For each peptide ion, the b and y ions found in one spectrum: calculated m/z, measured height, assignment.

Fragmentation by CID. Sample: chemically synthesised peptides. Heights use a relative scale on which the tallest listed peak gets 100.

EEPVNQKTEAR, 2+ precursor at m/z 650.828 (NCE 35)
246.156	4	y2
259.092	3	b2
366.704	1	y6 2+
375.199	1	y3
413.209	1	b7 2+
423.725	2	y7 2+
455.214	1	b4
473.259	1	y8 2+
476.246	5	y4
521.786	100	y9 2+
569.257	1	b5
586.307	20	y10 2+
604.341	9	y5
697.315	1	b6
732.400	11	y6
846.443	5	y7
926.458	1	b8
945.511	2	y8
1042.564	5	y9
1055.500	1	b9
1126.537	1	b10

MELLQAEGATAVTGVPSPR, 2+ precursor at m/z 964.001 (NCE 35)
272.172	1	y2
359.204	1	y3
374.174	3	b3
442.253	1	y9 2+
456.257	100	y4
487.258	2	b4
492.777	1	y10 2+
528.296	1	y11 2+
555.325	11	y5
612.346	24	y6
615.317	3	b5
621.328	1	y13 2+
656.846	1	y14 2+
686.354	4	b6
713.394	42	y7
720.876	1	y15 2+
777.418	2	y16 2+
812.462	21	y8
815.397	9	b7
833.960	1	y17 2+
872.418	4	b8
883.500	18	y9
898.481	1	y18 2+
943.455	12	b9
984.547	22	y10
1044.503	8	b10
1055.584	7	y11
1112.606	25	y12
1115.540	9	b11
1214.609	20	b12
1241.648	15	y13
1312.686	16	y14
1315.656	11	b13
1372.678	7	b14
1440.744	7	y15
1471.746	74	b15
1553.828	1	y16
1568.799	1	b16
1655.831	3	b17
1666.912	1	y17
1752.884	1	b18

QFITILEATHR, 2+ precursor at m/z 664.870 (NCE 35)
276.134	12	b2
307.156	1	y5 2+
312.178	9	y2
389.218	24	b3
413.226	21	y3
420.240	4	y7 2+
470.764	13	y8 2+
484.263	37	y4
490.266	9	b4
527.306	17	y9 2+
577.814	7	b10 2+
600.840	14	y10 2+
603.350	7	b5
613.305	58	y5
716.434	7	b6
726.389	100	y6
839.473	37	y7
845.477	3	b7
916.514	4	b8
940.521	76	y8
1017.562	2	b9
1053.605	39	y9
1154.620	6	b10
1200.674	3	y10

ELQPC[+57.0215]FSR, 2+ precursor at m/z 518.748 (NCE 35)
175.119	1	y1
243.134	2	b2
262.151	7	y2
285.129	1	y4 2+
333.655	13	y5 2+
371.193	11	b3
397.684	9	y6 2+
409.219	3	y3
454.226	1	y7 2+
468.245	1	b4
569.250	1	y4
628.276	1	b5
666.303	100	y5
775.344	1	b6
794.361	5	y6
862.376	1	b7
907.445	1	y7

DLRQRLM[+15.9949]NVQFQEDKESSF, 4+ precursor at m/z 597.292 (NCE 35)
193.113	1	b3 2+
229.118	6	b2
253.118	4	y2
257.143	1	b4 2+
261.493	1	b6 3+
299.148	1	y5 2+
335.193	1	b5 2+
340.150	1	y3
356.661	1	y6 2+
381.541	2	b9 3+
385.219	1	b3
391.735	1	b6 2+
421.182	3	y7 2+
424.228	11	b10 3+
465.253	3	b7 2+
469.193	2	y4
473.250	17	b11 3+
485.212	7	y8 2+
513.278	2	b4
515.937	26	b12 3+
522.274	5	b8 2+
558.746	26	y9 2+
558.951	26	b13 3+
571.809	13	b9 2+
597.288	1	y5
597.293	1	b14 3+
625.297	1	y15 3+
635.838	100	b10 2+
667.983	1	y16 3+
669.379	1	b5
683.006	13	b16 3+
709.372	28	b11 2+
712.016	47	b17 3+
712.315	47	y6
729.331	14	y12 2+
757.711	1	y18 3+
773.401	10	b12 2+
837.923	3	b13 2+
841.357	31	y7
859.391	1	y14 2+
895.436	3	b14 2+
929.499	1	b7
937.441	1	y15 2+
959.484	1	b15 2+
969.416	3	y8
1079.521	1	y17 2+
1116.484	1	y9

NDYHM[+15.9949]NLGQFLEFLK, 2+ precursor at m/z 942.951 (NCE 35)
393.140	2	b3
407.265	13	y3
481.195	1	b8 2+
491.274	1	y8 2+
530.199	13	b4
536.308	13	y4
545.225	1	b9 2+
604.837	1	y10 2+
618.759	2	b10 2+
649.392	10	y5
675.301	6	b11 2+
677.235	11	b5
678.355	4	y11 2+
739.822	5	b12 2+
746.884	47	y12 2+
791.278	9	b6
796.460	40	y6
813.356	7	b13 2+
828.416	100	y13 2+
869.898	4	b14 2+
885.930	10	y14 2+
904.362	21	b7
924.519	5	y7
961.383	3	b8
981.540	43	y8
1089.442	8	b9
1094.625	11	y9
1208.667	24	y10
1236.510	8	b10
1349.594	10	b11
1355.703	23	y11
1478.637	10	b12
1492.762	4	y12
1625.705	5	b13
1738.789	3	b14

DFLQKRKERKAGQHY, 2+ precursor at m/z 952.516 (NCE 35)
319.140	1	y2
376.187	1	b3
430.230	1	y7 2+
447.199	1	y3
504.220	2	y4
504.245	2	b4
575.257	2	y5
632.340	1	b5
665.391	1	b10 2+
700.897	2	y11 2+
700.910	2	b11 2+
703.352	8	y6
729.420	1	b12 2+
788.441	4	b6
793.450	6	b13 2+
821.468	4	y13 2+
859.453	15	y7
861.979	22	b14 2+
895.003	100	y14 2+
916.536	5	b7
988.496	2	y8
1045.579	8	b8
1116.591	6	y9
1201.680	2	b9
1272.692	1	y10
1329.775	2	b10
1400.787	1	y11
1400.812	1	b11
1457.833	1	b12
1585.892	1	b13

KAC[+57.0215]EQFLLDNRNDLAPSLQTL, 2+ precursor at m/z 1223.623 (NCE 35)
360.170	1	b3
361.208	1	y3
474.292	1	y4
489.213	2	b4
561.324	1	y5
610.292	1	b10 2+
614.338	1	y11 2+
617.271	2	b5
658.377	49	y6
671.360	1	y12 2+
688.343	1	b11 2+
729.414	13	y7
745.364	1	b12 2+
764.340	4	b6
785.415	1	y14 2+
802.878	3	b13 2+
842.498	7	y8
859.420	3	b14 2+
877.424	10	b7
894.939	7	b15 2+
915.491	1	y16 2+
943.465	4	b16 2+
957.525	1	y9
979.521	1	y17 2+
986.981	8	b17 2+
990.508	14	b8
1043.523	23	b18 2+
1044.042	23	y18 2+
1071.568	2	y10
1105.535	65	b9
1107.552	40	b19 2+
1124.057	1	y19 2+
1158.076	24	b20 2+
1159.576	2	y20 2+
1227.669	2	y11
1341.712	83	y12
1375.679	5	b11
1456.739	28	y13
1489.722	6	b12
1569.823	20	y14
1604.749	36	b13
1682.907	12	y15
1717.833	27	b14
1788.870	100	b15
1829.976	7	y16
1885.922	1	b16
1958.034	3	y17
1972.955	1	b17

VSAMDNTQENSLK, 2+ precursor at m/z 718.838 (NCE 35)
258.145	9	b3
260.197	8	y2
347.229	22	y3
359.690	1	y6 2+
389.185	12	b4
410.214	2	y7 2+
461.272	33	y4
467.235	1	y8 2+
504.212	20	b5
524.749	1	y9 2+
590.269	64	y10 2+
590.314	64	y5
618.255	21	b6
625.788	95	y11 2+
669.304	27	y12 2+
819.421	41	y7
847.361	10	b8
933.464	65	y8
976.404	11	b9
1048.491	100	y9
1090.447	12	b10
1177.479	4	b11
1179.531	36	y10
1250.568	15	y11
1290.563	8	b12
1337.600	2	y12

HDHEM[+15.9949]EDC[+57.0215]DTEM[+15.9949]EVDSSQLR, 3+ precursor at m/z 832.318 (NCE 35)
253.093	4	b2
260.101	1	b4 2+
288.203	7	y2
353.180	3	y6 2+
390.152	3	b3
398.140	7	b6 2+
416.262	14	y3
455.653	12	b7 2+
467.235	9	y8 2+
503.294	21	y4
519.195	13	b4
535.669	8	b8 2+
540.753	14	y9 2+
590.326	33	y5
593.182	19	b9 2+
605.274	11	y10 2+
643.706	23	b10 2+
655.798	7	y11 2+
666.230	7	b5
705.353	100	y6
708.227	37	b11 2+
713.312	11	y12 2+
781.745	59	b12 2+
793.327	22	y13 2+
795.273	29	b6
804.421	81	y7
846.266	60	b13 2+
895.801	64	b14 2+
910.300	15	b7
915.362	8	y15 2+
933.464	47	y8
953.314	47	b15 2+
988.880	3	y16 2+
996.830	33	b16 2+
1040.346	12	b17 2+
1053.401	26	y17 2+
1070.330	5	b8
1080.499	29	y9
1104.375	22	b18 2+
1121.930	9	y18 2+
1160.917	17	b19 2+
1179.444	3	y19 2+
1185.357	15	b9
1209.542	7	y10
1286.405	6	b10
1310.589	7	y11
1415.447	11	b11
1425.616	3	y12
1562.483	1	b12
1700.674	1	y14

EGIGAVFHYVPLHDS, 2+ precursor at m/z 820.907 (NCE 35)
300.155	1	b3
357.177	1	b4
358.136	18	y3
406.208	1	b8 2+
428.214	1	b5
471.220	3	y4
484.235	1	y8 2+
487.740	1	b9 2+
527.282	2	b6
537.274	1	b10 2+
557.769	1	y9 2+
568.273	92	y5
607.304	1	y10 2+
642.822	2	y11 2+
667.341	12	y6
671.333	8	y12 2+
674.351	2	b7
710.872	28	b13 2+
727.875	3	y13 2+
756.386	8	y14 2+
768.386	31	b14 2+
830.404	5	y7
967.463	14	y8
974.473	15	b9
1073.542	100	b10
1114.532	20	y9
1170.594	2	b11
1213.600	7	y10
1283.678	22	b12
1284.637	11	y11
1341.659	3	y12
1420.737	1	b13
1454.743	1	y13
1511.764	1	y14
1535.764	1	b14